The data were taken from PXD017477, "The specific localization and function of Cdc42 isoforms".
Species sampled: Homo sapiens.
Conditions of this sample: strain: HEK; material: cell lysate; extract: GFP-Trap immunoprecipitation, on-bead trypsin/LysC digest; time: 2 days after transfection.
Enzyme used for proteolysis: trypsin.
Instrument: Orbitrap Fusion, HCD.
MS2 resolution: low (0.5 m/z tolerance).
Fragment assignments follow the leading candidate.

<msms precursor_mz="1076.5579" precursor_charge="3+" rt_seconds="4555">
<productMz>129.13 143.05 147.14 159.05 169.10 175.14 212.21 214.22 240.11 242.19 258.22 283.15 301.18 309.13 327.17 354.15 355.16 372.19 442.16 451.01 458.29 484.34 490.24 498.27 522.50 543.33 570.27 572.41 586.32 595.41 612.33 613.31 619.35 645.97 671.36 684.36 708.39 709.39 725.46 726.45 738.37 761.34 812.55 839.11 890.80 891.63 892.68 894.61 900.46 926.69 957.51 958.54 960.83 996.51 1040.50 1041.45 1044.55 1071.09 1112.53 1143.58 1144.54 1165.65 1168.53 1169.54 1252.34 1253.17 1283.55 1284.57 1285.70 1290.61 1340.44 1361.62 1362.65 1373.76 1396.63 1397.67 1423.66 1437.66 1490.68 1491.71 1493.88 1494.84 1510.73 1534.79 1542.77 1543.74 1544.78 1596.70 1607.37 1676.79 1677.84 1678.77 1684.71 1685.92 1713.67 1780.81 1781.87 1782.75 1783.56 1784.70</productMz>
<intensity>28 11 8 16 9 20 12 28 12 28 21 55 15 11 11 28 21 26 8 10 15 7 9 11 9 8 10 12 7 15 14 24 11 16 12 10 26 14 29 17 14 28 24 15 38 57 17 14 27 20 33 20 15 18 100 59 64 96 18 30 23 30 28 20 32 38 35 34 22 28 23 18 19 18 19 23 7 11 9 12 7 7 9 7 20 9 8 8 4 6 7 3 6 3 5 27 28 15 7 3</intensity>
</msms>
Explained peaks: [(147.14, "y1"), (490.24, "y4"), (619.35, "y5"), (900.46, "y8"), (451.01, "y8++"), (957.51, "y9"), (1044.55, "y10"), (1143.58, "y11"), (572.41, "y11++"), (1290.61, "y12"), (1361.62, "y13"), (1490.68, "y14"), (1676.79, "y15"), (839.11, "y15++"), (1252.34, "y22++"), (1437.66, "y25++"), (1493.88, "y26++"), (612.33, "b5"), (725.46, "b6"), (1423.66, "b12"), (129.13, "y1-H2O"), (372.19, "y3-NH3"), (595.41, "b5-NH3"), (708.39, "b6-NH3"), (1534.79, "b13-NH3"), (214.22, "a2"), (327.17, "a3"), (242.19, "b2 or b4++"), (159.05, "immonium W"), (709.39, "b6-NH3 isotope"), (726.45, "b6 isotope"), (958.54, "y9 isotope"), (1144.54, "y11 isotope"), (1362.65, "y13 isotope"), (1677.84, "y15 isotope")]
Hits:
1) QLLKELPSEQQEQWEAFVSGPLAETNKK | 0.99
PTMs: none; Elemental formula: C144H227N37O47; Calculated monoisotopic mass: 3226.6510 Da; Share of listed intensity explained: 33%; Bond coverage: 16 of 27; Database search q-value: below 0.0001; From protein: Serine/threonine-protein phosphatase 6 regulatory subunit 1 (PPP6R1, Q9UPN7); Residues: 489-516; Measured neutral mass: 3226.652 Da; Order taken from the database: Q1-L2, K4-E5, P7-E12, P21-A23, T25-K27